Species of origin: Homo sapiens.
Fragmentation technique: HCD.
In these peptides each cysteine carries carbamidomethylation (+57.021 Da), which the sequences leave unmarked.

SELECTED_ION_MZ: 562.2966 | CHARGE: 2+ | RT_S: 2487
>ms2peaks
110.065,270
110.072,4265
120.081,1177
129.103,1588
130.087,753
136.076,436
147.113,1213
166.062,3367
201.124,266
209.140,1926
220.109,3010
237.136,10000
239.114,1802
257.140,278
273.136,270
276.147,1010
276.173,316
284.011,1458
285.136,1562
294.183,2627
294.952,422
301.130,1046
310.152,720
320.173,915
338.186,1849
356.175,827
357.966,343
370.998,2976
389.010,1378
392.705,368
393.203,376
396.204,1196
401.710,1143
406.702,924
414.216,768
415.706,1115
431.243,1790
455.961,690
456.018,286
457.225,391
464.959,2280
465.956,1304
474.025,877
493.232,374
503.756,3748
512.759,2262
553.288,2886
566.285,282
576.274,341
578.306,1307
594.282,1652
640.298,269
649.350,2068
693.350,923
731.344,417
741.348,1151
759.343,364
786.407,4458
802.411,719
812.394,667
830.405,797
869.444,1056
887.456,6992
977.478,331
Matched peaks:
| m/z | ion |
|---|---|
| 147.113 | y1 +K |
| 294.183 | y2 +F |
| 431.243 | y3 +H |
| 578.306 | y4 +F |
| 649.350 | y5 +A |
| 786.407 | y6 +H |
| 887.456 | y7 +T |
| 512.759 | y8++ +H |
| 237.136 | b2 +VH |
| 338.186 | b3 +T |
| 693.350 | b6 +HAF |
| 830.405 | b7 +H |
| 415.706 | b7++ |
| 977.478 | b8 +F |
| 129.103 | y1-H2O |
| 130.087 | y1-NH3 |
| 276.173 | y2-H2O |
| 414.216 | y3-NH3 |
| 869.444 | y7-H2O |
| 503.756 | y8-H2O++ |
| 320.173 | b3-H2O |
| 812.394 | b7-H2O |
| 406.702 | b7-H2O++ |
| 209.140 | a2 |
| 802.411 | a7 |
| 553.288 | prec-H2O++ |
| 239.114 | int(HT) |
| 257.140 | int(FH-CO) |
| 285.136 | int(FH) |
| 310.152 | int(THA) |
| 356.175 | int(HAF) |
| 457.225 | int(THAF) |
| 493.232 | int(HAFH) |
| 110.072 | imm(H) |
| 120.081 | imm(F) |
Top hit: VHTHAFHFK
Estimated confidence: near certain
Lower-ranked matches: none
PTMs: none; Theoretical neutral mass: 1122.5723 Da; Precursor mass error: +5.6 ppm; Cleavages seen: 8 of 8; Source protein: Amine oxidase [copper-containing] 2 (AOC2, O75106); Taxon: Homo sapiens; Observed mass: 1122.579 Da